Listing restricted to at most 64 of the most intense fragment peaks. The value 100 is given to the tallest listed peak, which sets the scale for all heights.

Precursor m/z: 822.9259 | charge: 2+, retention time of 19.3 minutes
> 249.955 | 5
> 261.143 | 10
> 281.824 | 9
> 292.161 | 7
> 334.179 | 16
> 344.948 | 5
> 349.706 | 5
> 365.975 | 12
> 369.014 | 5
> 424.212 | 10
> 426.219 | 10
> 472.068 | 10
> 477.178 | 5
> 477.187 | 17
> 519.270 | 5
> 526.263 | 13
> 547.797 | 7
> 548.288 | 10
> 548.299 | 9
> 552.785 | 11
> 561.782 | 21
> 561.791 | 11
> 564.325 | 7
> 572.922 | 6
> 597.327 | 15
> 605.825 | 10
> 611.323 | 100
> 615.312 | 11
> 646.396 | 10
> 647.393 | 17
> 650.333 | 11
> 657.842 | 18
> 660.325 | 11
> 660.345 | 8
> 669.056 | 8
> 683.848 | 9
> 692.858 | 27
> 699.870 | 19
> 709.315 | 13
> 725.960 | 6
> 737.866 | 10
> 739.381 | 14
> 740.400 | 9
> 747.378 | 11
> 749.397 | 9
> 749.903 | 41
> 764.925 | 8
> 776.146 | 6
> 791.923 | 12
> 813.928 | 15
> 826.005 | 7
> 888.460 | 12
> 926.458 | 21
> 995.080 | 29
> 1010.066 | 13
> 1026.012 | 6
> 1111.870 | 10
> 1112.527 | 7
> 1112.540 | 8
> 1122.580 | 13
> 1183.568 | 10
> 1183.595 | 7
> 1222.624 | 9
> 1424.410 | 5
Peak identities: 261.143 [y2] | 424.212 [y3] | 660.345 [y5] | 1112.540 [y9] | 1183.568 [y10] | 737.866 [y12²⁺] | 334.179 [b3] | 646.396 [b6] | 1122.580 [b10] | 561.791 [b10²⁺] | 611.323 [b11²⁺] | 692.858 [b12²⁺] | 749.397 [b13²⁺] | 552.785 [b10-H2O²⁺] | 683.848 [b12-H2O²⁺] | 740.400 [b13-H2O²⁺] | 813.928 [precursor-H2O²⁺] | 477.187 [int(SDHH)]
Potential peptides:
1. AVYKALSDHHVYLE (confidence 0.99)
Molecular formula: C76H113N19O22; Theoretical neutral mass: 1643.8308 Da; Precursor mass error: +3.9 ppm; Intensity explained: 37%; Bond coverage: 10 of 13; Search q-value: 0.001; Observed mass: 1643.837 Da

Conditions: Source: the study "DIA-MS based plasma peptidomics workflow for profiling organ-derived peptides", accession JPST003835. The sample is from Mus musculus. Sample details: material: muscle; extract: endogenous peptide extract. Data were acquired on peptides that had not been treated with a protease. Instrument = timsTOF HT.